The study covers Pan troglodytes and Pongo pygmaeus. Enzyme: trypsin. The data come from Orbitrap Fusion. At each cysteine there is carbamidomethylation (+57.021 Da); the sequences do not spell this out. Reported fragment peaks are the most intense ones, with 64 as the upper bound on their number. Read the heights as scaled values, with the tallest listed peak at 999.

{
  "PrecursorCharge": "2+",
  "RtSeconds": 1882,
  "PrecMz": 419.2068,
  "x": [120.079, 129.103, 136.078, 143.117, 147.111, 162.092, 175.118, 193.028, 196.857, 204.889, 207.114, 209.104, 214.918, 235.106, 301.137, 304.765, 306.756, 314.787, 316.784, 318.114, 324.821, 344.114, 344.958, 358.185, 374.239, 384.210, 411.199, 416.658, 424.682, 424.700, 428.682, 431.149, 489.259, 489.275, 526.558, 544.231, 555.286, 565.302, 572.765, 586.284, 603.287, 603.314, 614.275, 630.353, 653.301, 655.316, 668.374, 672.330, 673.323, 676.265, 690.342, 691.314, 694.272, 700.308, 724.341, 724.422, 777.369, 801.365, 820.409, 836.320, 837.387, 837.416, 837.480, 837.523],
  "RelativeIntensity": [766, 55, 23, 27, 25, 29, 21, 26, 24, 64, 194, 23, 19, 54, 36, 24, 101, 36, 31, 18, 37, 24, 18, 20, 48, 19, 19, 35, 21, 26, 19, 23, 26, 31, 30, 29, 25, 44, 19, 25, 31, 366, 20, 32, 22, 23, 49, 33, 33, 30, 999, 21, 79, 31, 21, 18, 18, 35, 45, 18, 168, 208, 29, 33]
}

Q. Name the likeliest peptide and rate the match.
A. FSNDNIK, 98%

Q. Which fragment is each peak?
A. y1 +K at 147.111, y3 +NI at 374.239, y4 +D at 489.275, y5 +N at 603.314, y6 +S at 690.342, b2 +FS at 235.106, b6 at 691.314, y1-18 at 129.103, y5-17 at 586.284, y6-18 at 672.330, y6-17 at 673.323, a2 at 207.114, p at 837.416, Imm-F at 120.079

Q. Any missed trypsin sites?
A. No missed sites.

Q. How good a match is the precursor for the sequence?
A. That is an error of -4.5 ppm, since the calculated m/z is 419.2087.

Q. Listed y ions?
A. y1, y3, y4, y5 and y6.